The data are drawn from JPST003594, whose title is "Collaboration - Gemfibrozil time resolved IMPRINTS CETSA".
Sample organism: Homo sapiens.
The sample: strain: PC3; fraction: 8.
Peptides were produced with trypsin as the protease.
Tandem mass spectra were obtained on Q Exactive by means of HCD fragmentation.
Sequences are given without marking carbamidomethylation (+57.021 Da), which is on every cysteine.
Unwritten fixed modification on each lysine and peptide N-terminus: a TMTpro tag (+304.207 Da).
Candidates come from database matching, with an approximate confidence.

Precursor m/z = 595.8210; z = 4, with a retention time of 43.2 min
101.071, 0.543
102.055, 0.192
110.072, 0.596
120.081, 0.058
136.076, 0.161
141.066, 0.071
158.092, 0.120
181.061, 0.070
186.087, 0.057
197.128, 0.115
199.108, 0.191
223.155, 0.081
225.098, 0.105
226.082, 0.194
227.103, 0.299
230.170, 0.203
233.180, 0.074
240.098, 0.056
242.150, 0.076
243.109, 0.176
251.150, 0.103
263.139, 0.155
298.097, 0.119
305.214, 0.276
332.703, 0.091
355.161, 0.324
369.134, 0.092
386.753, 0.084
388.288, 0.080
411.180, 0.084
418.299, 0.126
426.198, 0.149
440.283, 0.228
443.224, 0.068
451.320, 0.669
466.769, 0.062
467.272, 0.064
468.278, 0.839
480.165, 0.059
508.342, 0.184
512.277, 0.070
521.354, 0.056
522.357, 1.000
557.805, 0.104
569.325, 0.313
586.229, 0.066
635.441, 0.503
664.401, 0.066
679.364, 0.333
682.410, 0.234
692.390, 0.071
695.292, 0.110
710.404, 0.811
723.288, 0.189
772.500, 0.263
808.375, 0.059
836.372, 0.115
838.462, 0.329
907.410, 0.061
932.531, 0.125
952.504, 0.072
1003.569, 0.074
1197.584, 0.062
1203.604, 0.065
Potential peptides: {"YEIQNAPEQACHLAK": "almost certain, 99%"}
Modifications: only the fixed ones
Monoisotopic mass: 2379.2502 Da
Bond coverage: 11 of 14
Protein match: 14-3-3 protein gamma (YWHAG, P61981)
Species: Homo sapiens
Neutral mass: 2379.255 Da
What each peak is:
101.071, 0.543 imm. Q
102.055, 0.192 imm. E
110.072, 0.596 imm. H
120.081, 0.058 unknown
136.076, 0.161 imm. Y
141.066, 0.071 unknown
158.092, 0.120 int NA-CO
181.061, 0.070 unknown
186.087, 0.057 int NA
197.128, 0.115 unknown
199.108, 0.191 int PE-CO
223.155, 0.081 int HL-CO
225.098, 0.105 unknown
226.082, 0.194 unknown
227.103, 0.299 int PE
230.170, 0.203 unknown
233.180, 0.074 unknown
240.098, 0.056 unknown
242.150, 0.076 int IQ
243.109, 0.176 int QN
251.150, 0.103 int HL
263.139, 0.155 unknown
298.097, 0.119 int CH
305.214, 0.276 intact tag
332.703, 0.091 unknown
355.161, 0.324 int PEQ
369.134, 0.092 int ACH
386.753, 0.084 y4^2
388.288, 0.080 unknown
411.180, 0.084 int CHL
418.299, 0.126 unknown
426.198, 0.149 int APEQ
440.283, 0.228 a1
443.224, 0.068 unknown
451.320, 0.669 y1
466.769, 0.062 y5^2
467.272, 0.064 y5^2 M+1
468.278, 0.839 b1
480.165, 0.059 unknown
508.342, 0.184 unknown
512.277, 0.070 unknown
521.354, 0.056 unknown
522.357, 1.000 y2
557.805, 0.104 y7-NH3^2
569.325, 0.313 a2
586.229, 0.066 int PEQAC
635.441, 0.503 y3
664.401, 0.066 unknown
679.364, 0.333 y9^2
682.410, 0.234 a3
692.390, 0.071 b3-H2O
695.292, 0.110 unknown
710.404, 0.811 b3
723.288, 0.189 int PEQACH
772.500, 0.263 y4
808.375, 0.059 unknown
836.372, 0.115 unknown
838.462, 0.329 b4
907.410, 0.061 unknown
932.531, 0.125 y5
952.504, 0.072 b5
1003.569, 0.074 y6
1197.584, 0.062 unknown
1203.604, 0.065 unknown